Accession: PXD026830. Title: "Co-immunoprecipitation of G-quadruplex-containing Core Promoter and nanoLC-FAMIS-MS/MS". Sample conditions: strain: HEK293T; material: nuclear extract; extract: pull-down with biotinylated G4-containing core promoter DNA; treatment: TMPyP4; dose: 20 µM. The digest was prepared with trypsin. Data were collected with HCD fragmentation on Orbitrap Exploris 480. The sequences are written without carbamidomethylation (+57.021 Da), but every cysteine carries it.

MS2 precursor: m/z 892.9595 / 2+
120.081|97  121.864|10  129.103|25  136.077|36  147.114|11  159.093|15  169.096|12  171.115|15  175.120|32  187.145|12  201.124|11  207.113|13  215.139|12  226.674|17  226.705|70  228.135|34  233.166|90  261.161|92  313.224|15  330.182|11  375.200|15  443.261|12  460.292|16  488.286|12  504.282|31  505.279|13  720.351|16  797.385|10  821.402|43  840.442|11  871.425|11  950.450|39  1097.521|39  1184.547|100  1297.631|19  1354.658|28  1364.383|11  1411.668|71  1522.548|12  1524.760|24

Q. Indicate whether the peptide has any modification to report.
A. No, none.

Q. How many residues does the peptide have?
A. Its length is 16 residues.

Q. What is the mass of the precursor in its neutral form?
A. Taking the proton mass 1.00728 off the m/z and then multiplying by 2 gives 1783.904 Da.

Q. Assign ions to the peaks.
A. y1 +R (175.120); y4 +ESL (504.282); y6 +TD (720.351); y7 +T (821.402); y8 +E (950.450); y9 +F (1097.521); y10 +S (1184.547); y11 +L (1297.631); y12 +G (1354.658); y13 +G (1411.668); y14 +I (1524.760); b2 +LF (261.161); b5 +IGG (488.286); a2 (233.166); a5 (460.292); int. IG (171.115); int. LS (201.124); int. IGG (228.135); imm(F) (120.081)

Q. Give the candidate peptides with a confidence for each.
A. LFIGGLSFETTDESLR 99%

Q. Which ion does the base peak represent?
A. Peak m/z 1184.547 -> y10: the last 10 residues (SFETTDESLR), charge 1+.

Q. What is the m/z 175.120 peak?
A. It is y1 at m/z 175.120: the last residue (R), charge 1+.

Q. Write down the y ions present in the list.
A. y1, y4, y6, y7, y8, y9, y10, y11, y12, y13 and y14.